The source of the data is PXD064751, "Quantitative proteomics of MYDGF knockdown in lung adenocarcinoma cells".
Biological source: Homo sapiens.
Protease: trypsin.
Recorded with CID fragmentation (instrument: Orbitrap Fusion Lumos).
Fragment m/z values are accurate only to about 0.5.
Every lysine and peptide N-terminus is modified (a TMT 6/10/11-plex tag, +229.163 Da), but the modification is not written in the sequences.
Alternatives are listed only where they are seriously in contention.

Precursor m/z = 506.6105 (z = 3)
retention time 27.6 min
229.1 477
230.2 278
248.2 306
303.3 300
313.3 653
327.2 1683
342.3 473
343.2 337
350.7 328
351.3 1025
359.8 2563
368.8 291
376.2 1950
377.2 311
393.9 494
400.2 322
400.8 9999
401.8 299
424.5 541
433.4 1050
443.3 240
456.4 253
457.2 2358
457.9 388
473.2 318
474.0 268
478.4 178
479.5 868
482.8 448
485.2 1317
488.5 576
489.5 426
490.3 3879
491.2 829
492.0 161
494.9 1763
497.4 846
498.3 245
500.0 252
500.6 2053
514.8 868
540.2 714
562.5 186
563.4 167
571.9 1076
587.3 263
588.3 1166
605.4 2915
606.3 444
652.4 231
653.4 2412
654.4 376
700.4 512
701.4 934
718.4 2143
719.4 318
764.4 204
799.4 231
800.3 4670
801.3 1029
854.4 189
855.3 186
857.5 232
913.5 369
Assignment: M[+15.9949]YLM[+15.9949]LDNK
Confidence: secure
Next best: nothing close
Elemental formula: C61[13C]8H114N12[15N]2O19S2
Monoisotopic mass: 1516.8035 Da
Error: +4.0 ppm
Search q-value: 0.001
Taxon: Homo sapiens
Neutral mass: 1516.810 Da
Order not shown by the fragments: M1-Y2
What each peak is:
b3++	327.2
y4++	359.8
y1	376.2
b4++	400.8
y5++	433.4
b5++	457.2
y2-NH3	473.2
y2	490.3
y2 iso1	491.2
prec-H2O+++	500.6
b6++	514.8
b2	540.2
b7++	571.9
y3-H2O	587.3
y3-NH3	588.3
y3	605.4
y3 iso1	606.3
b3	653.4
b3 iso1	654.4
y4-H2O	700.4
y4-NH3	701.4
y4	718.4
y4 iso1	719.4
b4	800.3
b4 iso1	801.3
b5	913.5